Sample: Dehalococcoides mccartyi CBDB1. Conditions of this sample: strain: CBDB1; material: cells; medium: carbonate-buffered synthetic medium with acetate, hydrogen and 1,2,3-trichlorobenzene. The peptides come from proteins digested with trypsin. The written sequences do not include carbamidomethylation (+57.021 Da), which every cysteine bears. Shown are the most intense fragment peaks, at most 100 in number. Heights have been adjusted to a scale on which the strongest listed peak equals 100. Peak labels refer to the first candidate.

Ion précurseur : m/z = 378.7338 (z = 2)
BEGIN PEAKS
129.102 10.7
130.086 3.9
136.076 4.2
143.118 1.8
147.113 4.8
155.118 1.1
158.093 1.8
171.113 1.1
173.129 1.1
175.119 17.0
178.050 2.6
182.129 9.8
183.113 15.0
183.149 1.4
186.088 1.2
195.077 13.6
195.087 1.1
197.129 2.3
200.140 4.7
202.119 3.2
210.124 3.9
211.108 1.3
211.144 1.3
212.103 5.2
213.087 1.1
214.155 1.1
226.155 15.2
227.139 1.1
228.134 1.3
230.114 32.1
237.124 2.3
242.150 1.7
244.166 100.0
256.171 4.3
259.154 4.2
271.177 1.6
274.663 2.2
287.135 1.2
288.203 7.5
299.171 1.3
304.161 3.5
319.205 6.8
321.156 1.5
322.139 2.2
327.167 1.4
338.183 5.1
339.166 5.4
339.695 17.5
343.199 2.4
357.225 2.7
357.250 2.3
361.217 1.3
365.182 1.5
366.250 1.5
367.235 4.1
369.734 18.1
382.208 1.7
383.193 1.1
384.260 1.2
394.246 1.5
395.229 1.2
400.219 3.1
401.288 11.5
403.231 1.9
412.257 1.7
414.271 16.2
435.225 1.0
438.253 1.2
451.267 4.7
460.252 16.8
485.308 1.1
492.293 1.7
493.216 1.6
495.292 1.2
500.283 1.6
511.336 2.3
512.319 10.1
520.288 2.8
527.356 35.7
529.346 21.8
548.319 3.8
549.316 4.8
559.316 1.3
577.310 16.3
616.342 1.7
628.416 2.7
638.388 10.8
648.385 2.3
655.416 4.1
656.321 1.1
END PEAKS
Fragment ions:
  147.11 y1
  244.17 y2
  357.25 y3
  414.27 y4
  527.36 y5
  655.42 y6
  230.11 b2
  343.20 b3
  400.22 b4
  129.10 y1-H2O
  130.09 y1-NH3
  226.16 y2-H2O
  227.14 y2-NH3
  638.39 y6-NH3
  212.10 b2-H2O
  213.09 b2-NH3
  382.21 b4-H2O
  383.19 b4-NH3
  495.29 b5-H2O
  202.12 a2
  143.12 int. LG-CO
  171.11 int. LG
  183.15 int. IP-CO
  211.14 int. IP
  214.16 int. QL-CO
  242.15 int. QL
  299.17 int. QLG
  412.26 int. QLGI
Top hit: TQLGIPK (0.99)
Modifications: none | Calculated mass: 755.4541 Da | Intensity explained: 47% | Backbone bonds with an ion: 6 of 6 | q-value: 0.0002 | Protein's organism: Dehalococcoides mccartyi | Order not fixed by the main ion series: none